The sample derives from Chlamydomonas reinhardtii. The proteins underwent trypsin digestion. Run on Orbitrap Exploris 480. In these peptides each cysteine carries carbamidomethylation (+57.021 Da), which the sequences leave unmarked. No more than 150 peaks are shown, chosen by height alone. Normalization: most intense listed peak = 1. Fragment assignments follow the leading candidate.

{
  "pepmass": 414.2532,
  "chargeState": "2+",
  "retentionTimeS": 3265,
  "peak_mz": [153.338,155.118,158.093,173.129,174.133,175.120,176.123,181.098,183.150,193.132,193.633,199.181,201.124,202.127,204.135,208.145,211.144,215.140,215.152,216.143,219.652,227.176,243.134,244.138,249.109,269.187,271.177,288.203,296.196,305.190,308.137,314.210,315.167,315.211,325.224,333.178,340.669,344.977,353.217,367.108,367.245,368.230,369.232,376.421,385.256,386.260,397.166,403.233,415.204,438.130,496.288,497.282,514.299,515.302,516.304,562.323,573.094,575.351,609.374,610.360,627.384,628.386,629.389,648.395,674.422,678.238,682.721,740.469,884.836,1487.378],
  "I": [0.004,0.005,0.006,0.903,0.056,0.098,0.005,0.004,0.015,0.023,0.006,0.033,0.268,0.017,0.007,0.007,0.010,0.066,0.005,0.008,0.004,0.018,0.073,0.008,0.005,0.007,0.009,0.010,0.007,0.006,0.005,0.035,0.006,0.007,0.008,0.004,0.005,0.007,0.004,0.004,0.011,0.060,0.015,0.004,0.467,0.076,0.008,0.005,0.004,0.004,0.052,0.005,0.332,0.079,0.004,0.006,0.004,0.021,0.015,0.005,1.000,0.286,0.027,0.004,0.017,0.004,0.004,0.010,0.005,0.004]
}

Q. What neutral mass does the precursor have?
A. 826.492 Da; that is (m/z − 1.00728) times 2.

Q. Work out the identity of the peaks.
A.
  158.093 y1-NH3
  173.129 a2
  174.133 a2 M+1
  175.120 y1
  176.123 y1 M+1
  183.150 internal PI-CO
  199.181 internal LL-CO
  201.124 b2
  202.127 b2 M+1
  211.144 internal PI
  215.140 internal LE-CO
  216.143 internal LE-CO M+1
  227.176 internal LL
  243.134 internal LE
  244.138 internal LE M+1
  271.177 y2-NH3
  288.203 y2
  296.196 b3-H2O
  305.190 y5-H2O²⁺
  314.210 b3
  315.211 b3 M+1
  367.245 y3-H2O
  368.230 y3-NH3
  369.232 y3-NH3 M+1
  385.256 y3
  386.260 y3 M+1
  496.288 y4-H2O
  514.299 y4
  515.302 y4 M+1
  516.304 y4 M+2
  609.374 y5-H2O
  610.360 y5-NH3
  627.384 y5
  628.386 y5 M+1
  629.389 y5 M+2
  740.469 y6

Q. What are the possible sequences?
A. SLLEPIR (confidence 0.99)

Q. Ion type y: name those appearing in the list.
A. y1, y2, y3, y4, y5 and y6.

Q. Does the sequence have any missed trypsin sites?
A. Count: 0.

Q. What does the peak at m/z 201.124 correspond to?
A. Ion b2 is the peak at m/z 201.124: the first 2 residues (SL), charge 1+.